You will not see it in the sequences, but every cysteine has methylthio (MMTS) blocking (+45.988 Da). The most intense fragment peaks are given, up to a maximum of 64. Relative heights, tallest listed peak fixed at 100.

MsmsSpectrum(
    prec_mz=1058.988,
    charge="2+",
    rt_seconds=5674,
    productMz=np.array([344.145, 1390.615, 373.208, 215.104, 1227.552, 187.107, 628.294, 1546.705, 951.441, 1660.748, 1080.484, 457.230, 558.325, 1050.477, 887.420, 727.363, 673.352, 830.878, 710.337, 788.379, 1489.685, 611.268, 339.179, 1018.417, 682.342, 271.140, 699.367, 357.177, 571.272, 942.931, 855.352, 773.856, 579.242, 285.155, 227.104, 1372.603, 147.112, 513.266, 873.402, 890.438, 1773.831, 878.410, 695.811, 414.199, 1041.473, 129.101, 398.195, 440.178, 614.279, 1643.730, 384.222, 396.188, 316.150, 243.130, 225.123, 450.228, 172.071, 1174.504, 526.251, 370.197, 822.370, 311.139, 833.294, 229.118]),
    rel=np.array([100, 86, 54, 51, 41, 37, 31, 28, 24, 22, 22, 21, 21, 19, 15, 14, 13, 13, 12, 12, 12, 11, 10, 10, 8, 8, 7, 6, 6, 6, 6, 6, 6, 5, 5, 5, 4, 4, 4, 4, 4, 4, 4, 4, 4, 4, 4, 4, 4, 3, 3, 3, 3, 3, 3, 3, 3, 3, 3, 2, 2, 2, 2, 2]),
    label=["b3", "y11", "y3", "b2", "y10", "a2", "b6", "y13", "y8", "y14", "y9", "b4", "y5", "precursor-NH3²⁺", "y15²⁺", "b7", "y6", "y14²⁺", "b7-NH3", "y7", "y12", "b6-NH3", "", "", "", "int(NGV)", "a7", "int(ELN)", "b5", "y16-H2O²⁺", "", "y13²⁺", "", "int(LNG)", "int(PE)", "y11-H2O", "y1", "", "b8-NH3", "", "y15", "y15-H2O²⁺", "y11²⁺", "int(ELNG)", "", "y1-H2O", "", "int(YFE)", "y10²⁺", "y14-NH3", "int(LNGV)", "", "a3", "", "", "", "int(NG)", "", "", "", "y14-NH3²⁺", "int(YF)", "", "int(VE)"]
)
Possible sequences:
#1 DVELNGVYFEYDDGKPEK (confidence 99%)
Matched intensity: 91%
Bonds covered: 14 of 17
Precursor neutral mass: 2115.961 Da
Order not fixed by the main ion series: D1-V2, G14-K15, P16-E17

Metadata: The sample was prepared from Heligmosomoides polygyrus bakeri. The sample: material: excretory-secretory products; time: L4 stage (6 days post infection). Protein digestion was performed with trypsin. Instrument of acquisition: LTQ Orbitrap Elite.